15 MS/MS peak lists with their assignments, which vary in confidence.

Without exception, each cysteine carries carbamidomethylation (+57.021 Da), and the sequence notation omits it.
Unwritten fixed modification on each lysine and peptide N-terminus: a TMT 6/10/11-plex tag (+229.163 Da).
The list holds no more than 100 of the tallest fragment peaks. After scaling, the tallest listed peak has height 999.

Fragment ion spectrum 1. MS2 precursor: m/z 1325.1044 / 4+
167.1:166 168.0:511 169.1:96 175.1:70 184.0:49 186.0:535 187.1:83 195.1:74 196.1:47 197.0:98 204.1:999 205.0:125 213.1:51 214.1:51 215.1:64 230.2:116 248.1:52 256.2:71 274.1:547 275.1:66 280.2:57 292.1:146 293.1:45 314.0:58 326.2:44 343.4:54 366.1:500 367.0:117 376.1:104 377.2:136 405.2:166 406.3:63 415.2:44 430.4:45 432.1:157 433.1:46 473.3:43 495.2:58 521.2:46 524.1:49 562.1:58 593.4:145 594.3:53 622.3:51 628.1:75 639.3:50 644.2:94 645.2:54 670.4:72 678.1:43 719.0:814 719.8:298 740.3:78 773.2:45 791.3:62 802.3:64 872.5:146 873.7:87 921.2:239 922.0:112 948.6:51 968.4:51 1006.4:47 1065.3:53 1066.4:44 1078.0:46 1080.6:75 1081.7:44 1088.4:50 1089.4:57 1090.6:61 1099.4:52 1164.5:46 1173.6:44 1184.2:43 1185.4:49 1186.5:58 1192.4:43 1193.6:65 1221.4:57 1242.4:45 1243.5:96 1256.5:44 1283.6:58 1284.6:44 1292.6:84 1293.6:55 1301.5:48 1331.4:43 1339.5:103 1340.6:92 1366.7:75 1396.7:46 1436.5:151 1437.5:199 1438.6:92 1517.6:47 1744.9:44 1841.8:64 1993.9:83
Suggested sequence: none found

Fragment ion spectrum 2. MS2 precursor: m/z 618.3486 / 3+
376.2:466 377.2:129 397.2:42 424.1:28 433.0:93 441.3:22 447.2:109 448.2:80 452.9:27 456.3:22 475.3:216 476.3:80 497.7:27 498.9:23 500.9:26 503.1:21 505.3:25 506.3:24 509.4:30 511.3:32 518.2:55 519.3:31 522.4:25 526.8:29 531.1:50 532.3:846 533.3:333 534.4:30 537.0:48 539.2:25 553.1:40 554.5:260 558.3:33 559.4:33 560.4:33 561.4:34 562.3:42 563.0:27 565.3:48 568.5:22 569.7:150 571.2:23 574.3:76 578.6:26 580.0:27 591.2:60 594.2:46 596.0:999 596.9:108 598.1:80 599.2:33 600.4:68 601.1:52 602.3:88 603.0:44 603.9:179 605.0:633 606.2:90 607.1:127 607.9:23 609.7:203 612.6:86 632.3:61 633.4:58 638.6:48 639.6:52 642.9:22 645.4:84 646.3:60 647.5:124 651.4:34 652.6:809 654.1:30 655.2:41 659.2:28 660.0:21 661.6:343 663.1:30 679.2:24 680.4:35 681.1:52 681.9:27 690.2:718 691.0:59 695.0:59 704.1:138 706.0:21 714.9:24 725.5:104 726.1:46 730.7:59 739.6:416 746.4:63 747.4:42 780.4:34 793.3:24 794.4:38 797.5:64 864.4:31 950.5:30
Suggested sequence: EHALLAY(ph)TLGVK
Chance of being right: 90%
Calculated monoisotopic mass: 1852.0265 Da; Matched intensity: 54%; Bond coverage: 7 of 11
Peak identities: y1 at 376.2, y2 at 475.3, y3 at 532.3, y4 at 645.4, y5 at 746.4, b4 at 680.4, b6 at 864.4, b6^2+ at 433.0, b7^2+ at 554.5, b8^2+ at 605.0, b9^2+ at 661.6, b10^2+ at 690.2, b11^2+ at 739.6, b8-H2O^2+ at 596.0, p-H2O^3+ at 612.6, y1 isotope at 377.2, y2 isotope at 476.3, y3 isotope at 533.3

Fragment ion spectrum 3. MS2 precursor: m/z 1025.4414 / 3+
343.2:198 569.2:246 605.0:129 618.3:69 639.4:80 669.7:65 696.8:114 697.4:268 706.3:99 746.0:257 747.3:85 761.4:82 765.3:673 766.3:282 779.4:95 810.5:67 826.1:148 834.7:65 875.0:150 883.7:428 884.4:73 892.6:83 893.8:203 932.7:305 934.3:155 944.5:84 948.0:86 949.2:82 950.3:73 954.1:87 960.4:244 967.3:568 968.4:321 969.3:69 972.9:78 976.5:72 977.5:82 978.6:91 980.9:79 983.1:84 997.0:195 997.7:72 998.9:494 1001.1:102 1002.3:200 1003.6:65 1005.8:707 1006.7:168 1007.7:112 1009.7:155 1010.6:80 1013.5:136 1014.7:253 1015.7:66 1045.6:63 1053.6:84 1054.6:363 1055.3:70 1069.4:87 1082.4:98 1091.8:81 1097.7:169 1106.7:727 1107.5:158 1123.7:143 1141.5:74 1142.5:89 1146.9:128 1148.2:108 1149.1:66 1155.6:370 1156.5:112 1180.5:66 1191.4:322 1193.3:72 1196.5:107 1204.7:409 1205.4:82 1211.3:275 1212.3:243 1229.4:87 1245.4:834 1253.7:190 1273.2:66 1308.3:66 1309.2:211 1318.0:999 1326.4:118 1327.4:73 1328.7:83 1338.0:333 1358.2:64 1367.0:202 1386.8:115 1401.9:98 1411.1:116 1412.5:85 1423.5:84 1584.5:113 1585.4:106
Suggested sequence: LPEPLSWRS(ph)DEEDEDSDFGEEQR
Chance of being right: 75%
Alternatives: LPEPLS(ph)WRSDEEDEDSDFGEEQR [20%]
These differ only in where the modification sits.
Peak identities, taking the likeliest candidate: y5 at 618.3, y6 at 765.3, y8 at 967.3, y9 at 1082.4, y10 at 1211.3, y11 at 1326.4, y13 at 1584.5, y15^2+ at 934.3, y18^2+ at 1148.2, y20^2+ at 1253.7, y21^2+ at 1318.0, y22^2+ at 1367.0, b1 at 343.2, b3 at 569.2, b5 at 779.4, b8^2+ at 605.0, b10^2+ at 746.0, b11^2+ at 810.5, b12^2+ at 875.0, b13^2+ at 932.7, b14^2+ at 997.0, b15^2+ at 1054.6, b17^2+ at 1155.6, b18^2+ at 1229.4, b21^2+ at 1386.8, y6-H2O at 747.3, y10-H2O at 1193.3, b9-H3PO4^2+ at 639.4, b10-H3PO4^2+ at 696.8, b12-H3PO4^2+ at 826.1, b13-H3PO4^2+ at 883.7, b14-H3PO4^2+ at 948.0, b15-H3PO4^2+ at 1005.8, b15-H2O^2+ at 1045.6, b17-H3PO4^2+ at 1106.7, b20-H3PO4^2+ at 1273.2, b21-H3PO4^2+ at 1338.0, b11-H3PO4^2+ or b5-H2O at 761.4, y19^2+ or y20-H3PO4^2+ at 1204.7, y6 isotope at 766.3, y8 isotope at 968.4, y10 isotope at 1212.3, y11 isotope at 1327.4, y13 isotope at 1585.4

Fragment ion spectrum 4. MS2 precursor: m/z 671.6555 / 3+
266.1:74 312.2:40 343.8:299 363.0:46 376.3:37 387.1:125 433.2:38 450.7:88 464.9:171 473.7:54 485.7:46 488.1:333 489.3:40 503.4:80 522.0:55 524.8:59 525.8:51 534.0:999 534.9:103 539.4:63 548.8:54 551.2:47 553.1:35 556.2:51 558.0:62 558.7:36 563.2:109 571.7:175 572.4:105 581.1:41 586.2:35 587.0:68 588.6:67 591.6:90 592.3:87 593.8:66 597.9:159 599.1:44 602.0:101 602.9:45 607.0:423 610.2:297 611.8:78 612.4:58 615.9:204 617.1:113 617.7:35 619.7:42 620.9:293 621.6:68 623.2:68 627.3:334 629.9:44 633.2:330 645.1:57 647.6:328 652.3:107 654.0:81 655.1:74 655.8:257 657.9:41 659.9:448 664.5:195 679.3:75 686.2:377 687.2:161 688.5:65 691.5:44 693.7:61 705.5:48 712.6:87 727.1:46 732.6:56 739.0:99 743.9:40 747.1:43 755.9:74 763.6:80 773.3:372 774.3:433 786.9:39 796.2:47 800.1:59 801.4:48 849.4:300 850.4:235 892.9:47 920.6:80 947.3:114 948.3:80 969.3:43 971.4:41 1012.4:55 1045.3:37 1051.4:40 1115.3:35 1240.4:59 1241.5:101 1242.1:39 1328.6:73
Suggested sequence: FGSTGST(ph)PPVSPTPSER
Chance of being right: 45%
Alternatives: FGSTGS(ph)TPPVSPTPSER [45%]; FGS(ph)TGSTPPVSPTPSER [10%]
These differ only in where the modification sits.
Peak identities, taking the likeliest candidate: y4 at 488.1, y6 at 686.2, y6^2+ at 343.8, y7 at 773.3, y7^2+ at 387.1, y9 at 969.3, y10^2+ at 534.0, b5 at 679.3, b7 at 947.3, b10 at 1240.4, b10^2+ at 620.9, b11^2+ at 664.5, b12^2+ at 712.6, b13^2+ at 763.6, y13-H3PO4^2+ at 647.6, b7-H3PO4 at 849.4, b8-H3PO4^2+ at 473.7, b10-H3PO4^2+ or b9^2+ at 571.7, y6 isotope at 687.2, b7 isotope at 948.3

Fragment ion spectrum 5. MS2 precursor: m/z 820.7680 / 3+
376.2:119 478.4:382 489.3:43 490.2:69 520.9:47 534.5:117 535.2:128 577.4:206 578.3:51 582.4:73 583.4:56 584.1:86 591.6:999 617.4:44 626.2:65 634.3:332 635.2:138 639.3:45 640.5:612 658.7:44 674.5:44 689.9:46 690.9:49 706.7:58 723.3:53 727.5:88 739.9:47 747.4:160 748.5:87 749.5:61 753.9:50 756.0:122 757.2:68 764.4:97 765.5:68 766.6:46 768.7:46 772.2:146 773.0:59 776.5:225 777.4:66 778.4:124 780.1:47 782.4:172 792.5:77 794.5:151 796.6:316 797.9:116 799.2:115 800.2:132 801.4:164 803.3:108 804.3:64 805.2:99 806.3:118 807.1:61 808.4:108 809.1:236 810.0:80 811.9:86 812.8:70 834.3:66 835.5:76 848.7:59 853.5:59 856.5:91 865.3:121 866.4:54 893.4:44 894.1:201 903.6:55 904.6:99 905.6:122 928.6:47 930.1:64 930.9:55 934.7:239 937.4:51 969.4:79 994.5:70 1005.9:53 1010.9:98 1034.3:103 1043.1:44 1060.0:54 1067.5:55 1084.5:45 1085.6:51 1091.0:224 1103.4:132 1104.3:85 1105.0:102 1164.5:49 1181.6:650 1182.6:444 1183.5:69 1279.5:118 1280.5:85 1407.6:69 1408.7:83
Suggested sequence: LS(ph)GSRQDLIPSYSLGSNK
Chance of being right: 55%
Alternatives: LSGS(ph)RQDLIPSYSLGSNK [40%]
These differ only in where the modification sits.
Peak identities, taking the likeliest candidate: y1 at 376.2, y2 at 490.2, y3 at 577.4, y4 at 634.3, y5 at 747.4, y6 at 834.3, y8 at 1084.5, y9 at 1181.6, y11 at 1407.6, b9 at 1279.5, b9^2+ at 640.5, b17^2+ at 1043.1, y8-NH3 at 1067.5, b7-H3PO4^2+ at 478.4, b13-H3PO4^2+ at 808.4, b14-H3PO4^2+ at 865.3, b15-H3PO4^2+ at 893.4, a5 at 782.4, y9^2+ or b9-H3PO4^2+ at 591.6, y3 isotope at 578.3, y4 isotope at 635.2, y5 isotope at 748.5, y9 isotope at 1182.6, b9 isotope at 1280.5

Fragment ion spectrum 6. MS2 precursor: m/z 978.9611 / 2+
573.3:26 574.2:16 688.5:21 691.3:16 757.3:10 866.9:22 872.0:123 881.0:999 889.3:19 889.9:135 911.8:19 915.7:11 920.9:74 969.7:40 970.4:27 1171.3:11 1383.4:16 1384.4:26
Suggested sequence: unidentified

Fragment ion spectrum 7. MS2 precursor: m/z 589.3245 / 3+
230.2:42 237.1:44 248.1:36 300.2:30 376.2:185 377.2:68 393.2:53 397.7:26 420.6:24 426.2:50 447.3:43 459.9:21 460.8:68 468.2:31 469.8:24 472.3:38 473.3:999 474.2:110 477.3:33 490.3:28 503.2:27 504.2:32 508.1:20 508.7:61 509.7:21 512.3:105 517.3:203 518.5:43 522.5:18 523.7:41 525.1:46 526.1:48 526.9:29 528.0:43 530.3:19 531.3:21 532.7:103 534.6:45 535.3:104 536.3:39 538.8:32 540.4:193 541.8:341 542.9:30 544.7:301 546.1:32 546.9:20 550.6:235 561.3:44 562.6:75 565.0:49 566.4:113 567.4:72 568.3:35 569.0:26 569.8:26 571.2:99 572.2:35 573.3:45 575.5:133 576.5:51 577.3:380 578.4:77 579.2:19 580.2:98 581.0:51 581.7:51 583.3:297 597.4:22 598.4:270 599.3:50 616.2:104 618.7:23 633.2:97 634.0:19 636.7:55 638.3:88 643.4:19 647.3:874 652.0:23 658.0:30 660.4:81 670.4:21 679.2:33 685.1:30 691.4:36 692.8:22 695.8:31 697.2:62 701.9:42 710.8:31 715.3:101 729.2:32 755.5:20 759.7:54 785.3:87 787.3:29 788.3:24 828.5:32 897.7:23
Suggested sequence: RGSS(ph)PGSLEIPK
Chance of being right: 95%
Calculated monoisotopic mass: 1764.9541 Da; Matched intensity: 46%; Bond coverage: 6 of 11
Peak identities: y1 at 376.2, y2 at 473.3, y4 at 715.3, y5 at 828.5, y8^2+ at 535.3, b3 at 530.3, b4 at 697.2, b10^2+ at 647.3, b3-H2O at 512.3, b7-H3PO4^2+ at 420.6, b8-H3PO4^2+ at 477.3, b8-H2O^2+ at 517.3, b9-H3PO4^2+ at 541.8, b10-H3PO4^2+ at 598.4, b10-H2O^2+ at 638.3, p-H2O^3+ at 583.3, y2 isotope at 474.2

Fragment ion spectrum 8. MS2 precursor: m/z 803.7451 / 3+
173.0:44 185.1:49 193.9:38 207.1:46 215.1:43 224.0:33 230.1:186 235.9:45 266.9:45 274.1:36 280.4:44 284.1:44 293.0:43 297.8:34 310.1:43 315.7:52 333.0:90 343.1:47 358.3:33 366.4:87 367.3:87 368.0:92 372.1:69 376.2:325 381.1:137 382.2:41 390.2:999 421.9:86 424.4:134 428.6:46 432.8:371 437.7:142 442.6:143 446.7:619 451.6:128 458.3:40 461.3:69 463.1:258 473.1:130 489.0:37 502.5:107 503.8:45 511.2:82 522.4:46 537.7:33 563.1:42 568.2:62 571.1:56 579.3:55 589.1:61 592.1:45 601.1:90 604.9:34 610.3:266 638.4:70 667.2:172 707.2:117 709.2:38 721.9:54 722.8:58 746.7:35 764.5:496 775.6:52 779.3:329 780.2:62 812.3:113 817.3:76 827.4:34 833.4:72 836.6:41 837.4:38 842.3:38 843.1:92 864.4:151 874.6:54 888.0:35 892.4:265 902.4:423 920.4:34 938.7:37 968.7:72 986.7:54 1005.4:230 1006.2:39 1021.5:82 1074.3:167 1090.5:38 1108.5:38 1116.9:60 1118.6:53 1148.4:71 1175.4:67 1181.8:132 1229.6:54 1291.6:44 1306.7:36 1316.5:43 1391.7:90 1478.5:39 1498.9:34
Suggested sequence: HGSGPNIILTGDSS(ph)PGFSK
Chance of being right: 80%
Alternatives: HGSGPNIILTGDS(ph)SPGFSK [10%]
These differ only in where the modification sits.
Peak identities, taking the likeliest candidate: y1 at 376.2, y2 at 463.1, y4 at 667.2, y5 at 764.5, y10 at 1291.6, b1 at 367.3, b3 at 511.2, b4 at 568.2, b5^2+ at 333.0, b6 at 779.3, b6^2+ at 390.2, b7 at 892.4, b7^2+ at 446.7, b8 at 1005.4, b9 at 1118.6, b12 at 1391.7, y6-H3PO4 at 833.4, y7-H3PO4 at 920.4, b18-H3PO4^2+ at 968.7, y3 or b10^2+ at 610.3, b6 isotope at 780.2

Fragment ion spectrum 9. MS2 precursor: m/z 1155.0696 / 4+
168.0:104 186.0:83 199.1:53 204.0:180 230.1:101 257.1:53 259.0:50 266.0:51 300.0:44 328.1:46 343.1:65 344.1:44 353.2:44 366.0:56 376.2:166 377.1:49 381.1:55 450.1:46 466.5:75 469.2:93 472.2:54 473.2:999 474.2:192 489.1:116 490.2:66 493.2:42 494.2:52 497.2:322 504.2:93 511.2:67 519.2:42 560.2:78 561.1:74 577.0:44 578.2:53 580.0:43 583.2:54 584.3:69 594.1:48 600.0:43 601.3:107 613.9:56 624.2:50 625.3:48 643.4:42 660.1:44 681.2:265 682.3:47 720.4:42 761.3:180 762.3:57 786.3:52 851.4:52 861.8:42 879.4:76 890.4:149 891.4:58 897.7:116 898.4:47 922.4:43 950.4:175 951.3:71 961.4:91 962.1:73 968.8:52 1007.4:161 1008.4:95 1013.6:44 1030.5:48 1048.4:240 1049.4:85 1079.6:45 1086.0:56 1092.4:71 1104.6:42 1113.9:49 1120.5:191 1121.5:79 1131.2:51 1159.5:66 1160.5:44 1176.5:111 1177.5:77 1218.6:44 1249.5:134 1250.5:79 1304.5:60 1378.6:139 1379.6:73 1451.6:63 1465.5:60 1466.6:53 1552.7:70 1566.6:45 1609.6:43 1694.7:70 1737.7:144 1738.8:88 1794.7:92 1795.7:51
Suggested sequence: GPLPSPTAGLEESSGQGPSS(ph)PVALLGQVQDFQQSAECQPK
Chance of being right: 75%
Alternatives: GPLPSPTAGLEESSGQGPS(ph)SPVALLGQVQDFQQSAECQPK [15%]
These differ only in where the modification sits.
Peak identities, taking the likeliest candidate: y1 at 376.2, y2 at 473.2, y3 at 601.3, y4 at 761.3, y4^2+ at 381.1, y5 at 890.4, y6 at 961.4, y7 at 1048.4, y8 at 1176.5, y9 at 1304.5, y10 at 1451.6, y11 at 1566.6, y12 at 1694.7, b3 at 497.2, b5 at 681.2, b7 at 879.4, b8 at 950.4, b9 at 1007.4, b9^2+ at 504.2, b10 at 1120.5, b11 at 1249.5, b12 at 1378.6, b14 at 1552.7, b15 at 1609.6, b16 at 1737.7, b17 at 1794.7, y3-NH3 at 584.3, y8-NH3 at 1159.5, a1 at 259.0, a3 at 469.2, a7 at 851.4, a8 at 922.4, y1 isotope at 377.1, y2 isotope at 474.2, b5 isotope at 682.3, y4 isotope at 762.3, y5 isotope at 891.4, b8 isotope at 951.3, b9 isotope at 1008.4, y7 isotope at 1049.4, b10 isotope at 1121.5, y8-NH3 isotope at 1160.5, y8 isotope at 1177.5, b11 isotope at 1250.5, b12 isotope at 1379.6, b16 isotope at 1738.8, b17 isotope at 1795.7

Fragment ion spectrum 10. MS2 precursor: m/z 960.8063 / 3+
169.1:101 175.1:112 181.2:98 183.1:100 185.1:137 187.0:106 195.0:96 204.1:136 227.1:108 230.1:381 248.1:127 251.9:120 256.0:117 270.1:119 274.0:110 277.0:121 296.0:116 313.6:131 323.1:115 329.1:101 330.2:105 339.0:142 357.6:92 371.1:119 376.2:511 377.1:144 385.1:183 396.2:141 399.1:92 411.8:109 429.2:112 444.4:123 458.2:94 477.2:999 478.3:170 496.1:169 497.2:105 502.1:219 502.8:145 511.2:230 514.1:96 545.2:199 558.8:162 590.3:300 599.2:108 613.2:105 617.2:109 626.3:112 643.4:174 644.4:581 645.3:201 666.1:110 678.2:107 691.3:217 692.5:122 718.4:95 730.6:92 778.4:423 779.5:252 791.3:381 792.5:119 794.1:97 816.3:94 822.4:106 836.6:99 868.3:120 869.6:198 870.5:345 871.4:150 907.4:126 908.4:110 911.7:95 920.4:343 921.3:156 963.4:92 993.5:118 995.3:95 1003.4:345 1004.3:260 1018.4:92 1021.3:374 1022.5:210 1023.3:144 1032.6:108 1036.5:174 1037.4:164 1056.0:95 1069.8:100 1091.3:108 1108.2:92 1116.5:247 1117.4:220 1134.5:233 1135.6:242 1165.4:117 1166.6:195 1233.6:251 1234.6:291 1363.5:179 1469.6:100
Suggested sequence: VESVFETLVEDS(ph)AEEESTLTK
Chance of being right: 95%
Calculated monoisotopic mass: 2879.3982 Da; Matched intensity: 44%; Bond coverage: 17 of 20
Peak identities: y1 at 376.2, y2 at 477.2, y3 at 590.3, y4 at 691.3, y5 at 778.4, y6 at 907.4, y7 at 1036.5, y8 at 1165.4, b1 at 329.1, b2 at 458.2, b3 at 545.2, b4 at 644.4, b5 at 791.3, b6 at 920.4, b7 at 1021.3, b8 at 1134.5, b9 at 1233.6, b8-H2O at 1116.5, a7 at 993.5, b7-H2O or b16-H3PO4^2+ at 1003.4, y1 isotope at 377.1, y2 isotope at 478.3, b4 isotope at 645.3, y5 isotope at 779.5, b5 isotope at 792.5, b6 isotope at 921.3, b7 isotope at 1022.5, b8-H2O isotope at 1117.4

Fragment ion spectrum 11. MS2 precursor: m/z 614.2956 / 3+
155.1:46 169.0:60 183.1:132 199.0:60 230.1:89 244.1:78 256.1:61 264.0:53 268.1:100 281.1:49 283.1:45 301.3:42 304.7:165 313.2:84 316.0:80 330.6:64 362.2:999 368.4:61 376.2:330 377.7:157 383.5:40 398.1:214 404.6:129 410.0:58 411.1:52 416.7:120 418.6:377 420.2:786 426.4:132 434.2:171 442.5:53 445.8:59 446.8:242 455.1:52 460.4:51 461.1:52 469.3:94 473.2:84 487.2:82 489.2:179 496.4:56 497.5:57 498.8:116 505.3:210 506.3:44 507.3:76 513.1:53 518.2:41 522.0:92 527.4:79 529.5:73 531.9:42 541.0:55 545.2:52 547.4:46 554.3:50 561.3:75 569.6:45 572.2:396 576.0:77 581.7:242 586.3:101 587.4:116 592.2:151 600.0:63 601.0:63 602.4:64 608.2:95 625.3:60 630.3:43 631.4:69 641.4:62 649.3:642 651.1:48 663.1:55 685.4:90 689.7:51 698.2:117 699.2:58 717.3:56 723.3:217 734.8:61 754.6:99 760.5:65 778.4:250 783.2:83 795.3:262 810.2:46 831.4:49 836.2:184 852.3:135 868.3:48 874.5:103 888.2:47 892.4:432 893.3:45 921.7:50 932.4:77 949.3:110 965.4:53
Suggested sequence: SSS(ph)VLS(ph)LEGSEK
Chance of being right: 85%
Alternatives: SS(ph)SVLS(ph)LEGSEK [5%]; S(ph)SSVLS(ph)LEGSEK [5%]
These differ only in where the modification sits.
Calculated monoisotopic mass: 1839.8674 Da; Matched intensity: 24%; Bond coverage: 7 of 11
Peak identities, taking the likeliest candidate: y1 at 376.2, y2 at 505.3, y3 at 592.2, y4 at 649.3, y5 at 778.4, y8^2+ at 586.3, b5 at 783.2, y2-H2O at 487.2, b3-H3PO4 at 473.2, b4-H3PO4 at 572.2, b5-H3PO4 at 685.4, b6-H3PO4 at 852.3, b7-H3PO4 at 965.4, p-H3PO4^3+ at 581.7, y2 isotope at 506.3

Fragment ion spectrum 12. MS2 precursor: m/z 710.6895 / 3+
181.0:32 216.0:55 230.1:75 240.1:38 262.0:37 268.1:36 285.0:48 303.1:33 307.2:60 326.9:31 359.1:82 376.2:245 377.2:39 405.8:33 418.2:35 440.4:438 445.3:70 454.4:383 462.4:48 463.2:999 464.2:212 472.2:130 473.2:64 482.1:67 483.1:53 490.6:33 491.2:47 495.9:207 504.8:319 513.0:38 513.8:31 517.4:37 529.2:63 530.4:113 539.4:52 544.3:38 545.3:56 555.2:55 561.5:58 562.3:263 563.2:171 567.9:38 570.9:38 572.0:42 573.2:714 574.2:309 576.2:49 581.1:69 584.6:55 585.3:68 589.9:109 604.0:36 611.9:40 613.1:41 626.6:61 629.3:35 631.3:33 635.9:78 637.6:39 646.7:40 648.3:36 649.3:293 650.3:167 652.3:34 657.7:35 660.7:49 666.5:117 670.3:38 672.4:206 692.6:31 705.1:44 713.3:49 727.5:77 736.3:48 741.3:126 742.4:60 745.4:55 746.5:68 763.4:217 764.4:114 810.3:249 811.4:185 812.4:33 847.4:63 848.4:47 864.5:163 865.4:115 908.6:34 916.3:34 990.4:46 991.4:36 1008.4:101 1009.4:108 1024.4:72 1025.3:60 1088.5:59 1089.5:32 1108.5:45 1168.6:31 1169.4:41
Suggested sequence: ELTPAS(ph)PTCTNSVSK
Chance of being right: 99%
Calculated monoisotopic mass: 2129.0481 Da; Matched intensity: 53%; Bond coverage: 12 of 14
Peak identities: y1 at 376.2, y2 at 463.2, y3 at 562.3, y4 at 649.3, y5 at 763.4, y6 at 864.5, y7 at 1024.4, b1 at 359.1, b2 at 472.2, b3 at 573.2, b4 at 670.3, b5 at 741.3, y5-H2O at 745.4, y6-NH3 at 847.4, b6-H3PO4 at 810.3, b7-H3PO4^2+ at 454.4, b8-H3PO4 at 1008.4, b8-H3PO4^2+ at 504.8, b9-H3PO4 at 1168.6, y1 isotope at 377.2, y2 isotope at 464.2, b3 isotope at 574.2, b5 isotope at 742.4, y5 isotope at 764.4, y6 isotope at 865.4, y7 isotope at 1025.3

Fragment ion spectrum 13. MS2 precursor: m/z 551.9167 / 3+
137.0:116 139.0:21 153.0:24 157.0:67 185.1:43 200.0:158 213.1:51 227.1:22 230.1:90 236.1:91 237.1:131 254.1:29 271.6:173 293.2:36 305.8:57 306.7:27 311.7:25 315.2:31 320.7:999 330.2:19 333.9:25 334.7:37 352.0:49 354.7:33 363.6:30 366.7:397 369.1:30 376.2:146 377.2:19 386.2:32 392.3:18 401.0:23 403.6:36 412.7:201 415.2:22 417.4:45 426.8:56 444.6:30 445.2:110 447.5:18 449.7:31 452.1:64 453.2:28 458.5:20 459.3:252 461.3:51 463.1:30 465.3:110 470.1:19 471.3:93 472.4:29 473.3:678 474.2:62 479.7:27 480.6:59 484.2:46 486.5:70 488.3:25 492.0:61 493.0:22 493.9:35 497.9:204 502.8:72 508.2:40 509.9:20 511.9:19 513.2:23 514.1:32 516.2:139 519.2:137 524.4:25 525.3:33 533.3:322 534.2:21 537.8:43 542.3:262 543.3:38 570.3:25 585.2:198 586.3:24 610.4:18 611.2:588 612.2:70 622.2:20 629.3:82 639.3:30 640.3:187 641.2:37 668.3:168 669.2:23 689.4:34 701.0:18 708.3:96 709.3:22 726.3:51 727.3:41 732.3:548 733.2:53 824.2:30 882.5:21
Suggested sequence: SGAAS(ph)M(ox)PSS(ph)PK
Chance of being right: 99%
Calculated monoisotopic mass: 1652.7288 Da; Matched intensity: 50%; Bond coverage: 6 of 10
Peak identities: y1 at 376.2, y2 at 473.3, y2^2+ at 237.1, y3 at 640.3, y3^2+ at 320.7, y5^2+ at 412.7, b3 at 445.2, b4 at 516.2, y3-H3PO4^2+ at 271.6, y4-H3PO4 at 629.3, y5-H3PO4 at 726.3, b5-H3PO4 at 585.2, b6-H3PO4 at 732.3, b6-H3PO4^2+ at 366.7, y3-H3PO4 or b9-H3PO4^2+ at 542.3, p-H3PO4^3+ at 519.2, y1 isotope at 377.2, y2 isotope at 474.2, b5-H3PO4 isotope at 586.3, y3 isotope at 641.2, b6-H3PO4 isotope at 733.2

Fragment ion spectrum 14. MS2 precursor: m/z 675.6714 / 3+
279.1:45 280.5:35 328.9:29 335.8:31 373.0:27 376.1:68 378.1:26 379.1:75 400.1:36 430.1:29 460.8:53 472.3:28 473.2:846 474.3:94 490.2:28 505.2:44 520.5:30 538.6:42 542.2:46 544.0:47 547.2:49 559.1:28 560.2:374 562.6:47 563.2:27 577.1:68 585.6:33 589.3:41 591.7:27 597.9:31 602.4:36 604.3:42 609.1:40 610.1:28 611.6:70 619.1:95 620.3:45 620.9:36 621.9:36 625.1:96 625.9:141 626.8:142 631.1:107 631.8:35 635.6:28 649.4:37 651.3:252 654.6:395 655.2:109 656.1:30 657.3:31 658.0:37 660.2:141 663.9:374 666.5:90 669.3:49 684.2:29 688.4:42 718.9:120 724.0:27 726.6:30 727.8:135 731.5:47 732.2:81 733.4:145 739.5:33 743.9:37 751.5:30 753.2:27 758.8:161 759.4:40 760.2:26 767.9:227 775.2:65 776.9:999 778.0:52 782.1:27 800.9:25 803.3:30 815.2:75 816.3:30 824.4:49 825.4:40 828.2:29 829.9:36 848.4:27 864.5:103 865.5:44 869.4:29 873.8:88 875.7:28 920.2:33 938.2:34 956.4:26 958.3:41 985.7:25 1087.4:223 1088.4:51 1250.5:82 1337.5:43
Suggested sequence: LM(ox)LS(ph)TSEYSQSPK
Chance of being right: 60%
Alternatives: LM(ox)LSTS(ph)EYSQSPK [20%]; LM(ox)LST(ph)SEYSQSPK [20%]
These differ only in where the modification sits.
Peak identities, taking the likeliest candidate: y1 at 376.1, y2 at 473.2, y3 at 560.2, y4 at 688.4, b2 at 490.2, b6 at 958.3, b7 at 1087.4, b8 at 1250.5, b8^2+ at 625.9, b9 at 1337.5, b10^2+ at 733.4, b11^2+ at 776.9, b9-H2O^2+ at 660.2, b11-H3PO4^2+ at 727.8, b11-H2O^2+ at 767.9, y2 isotope at 474.3, b7 isotope at 1088.4

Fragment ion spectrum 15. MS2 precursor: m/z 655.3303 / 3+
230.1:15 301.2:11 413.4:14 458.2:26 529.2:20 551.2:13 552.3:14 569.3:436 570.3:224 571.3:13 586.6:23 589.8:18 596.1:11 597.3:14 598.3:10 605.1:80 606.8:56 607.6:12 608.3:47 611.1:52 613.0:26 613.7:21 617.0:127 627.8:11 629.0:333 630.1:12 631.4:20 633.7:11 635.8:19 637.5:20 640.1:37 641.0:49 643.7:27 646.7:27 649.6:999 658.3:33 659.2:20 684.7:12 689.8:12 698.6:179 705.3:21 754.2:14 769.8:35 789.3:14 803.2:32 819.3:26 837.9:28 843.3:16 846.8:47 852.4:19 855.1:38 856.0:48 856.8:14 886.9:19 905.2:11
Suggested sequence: VEAEAGGSGART(ph)PPLSR
Chance of being right: 90%
Alternatives: VEAEAGGSGARTPPLS(ph)R [5%]
These differ only in where the modification sits.
Calculated monoisotopic mass: 1962.9727 Da; Matched intensity: 21%; Bond coverage: 4 of 16
Peak identities, taking the likeliest candidate: y5 at 569.3, b2 at 458.2, b3 at 529.2, b4 at 658.3, b12^2+ at 698.6, b15-H3PO4^2+ at 803.2

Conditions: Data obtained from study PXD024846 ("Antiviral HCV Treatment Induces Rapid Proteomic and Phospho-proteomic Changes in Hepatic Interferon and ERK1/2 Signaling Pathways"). The sample was sourced from Homo sapiens. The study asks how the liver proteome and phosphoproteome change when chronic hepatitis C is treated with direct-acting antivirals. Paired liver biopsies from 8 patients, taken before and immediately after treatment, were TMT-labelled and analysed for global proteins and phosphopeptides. The mass spectrometer was Orbitrap Fusion. The fragment scans are low resolution (about ±0.5 m/z).